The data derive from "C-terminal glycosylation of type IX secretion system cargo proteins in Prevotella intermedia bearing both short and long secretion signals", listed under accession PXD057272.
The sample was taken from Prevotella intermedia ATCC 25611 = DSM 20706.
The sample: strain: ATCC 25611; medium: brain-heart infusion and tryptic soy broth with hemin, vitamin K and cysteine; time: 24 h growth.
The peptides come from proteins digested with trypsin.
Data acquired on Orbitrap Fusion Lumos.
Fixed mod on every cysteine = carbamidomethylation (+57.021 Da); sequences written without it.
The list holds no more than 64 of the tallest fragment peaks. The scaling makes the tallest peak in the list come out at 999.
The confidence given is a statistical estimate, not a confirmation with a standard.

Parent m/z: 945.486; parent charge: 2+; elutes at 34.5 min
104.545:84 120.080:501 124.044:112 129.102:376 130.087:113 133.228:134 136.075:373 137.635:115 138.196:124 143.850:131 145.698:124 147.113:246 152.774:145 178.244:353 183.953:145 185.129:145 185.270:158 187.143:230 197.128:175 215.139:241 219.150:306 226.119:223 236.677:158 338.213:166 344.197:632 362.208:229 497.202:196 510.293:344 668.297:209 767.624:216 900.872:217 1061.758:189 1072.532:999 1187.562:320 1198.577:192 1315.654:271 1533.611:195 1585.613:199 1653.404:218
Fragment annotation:
mz,ion
147.113,y1 +K
510.293,y4 +SYI
1072.532,y9
1187.562,y10 +D
1315.654,y11 +K
215.139,b2 +LT
362.208,b3 +F
129.102,y1-H2O
130.087,y1-NH3
197.128,b2-H2O
344.197,b3-H2O
187.143,a2
120.080,Imm-F
136.075,Imm-Y
Possible identities:
- LTFVNKDPNSTYSYIK: 0.90
Chemical formula: C87H132N20O27
Backbone bonds with an ion: 7 of 15
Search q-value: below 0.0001
Precursor neutral mass: 1888.957 Da
Residues the ladder does not order: L1-T2, V4-N5, P8-Y12, S13-I15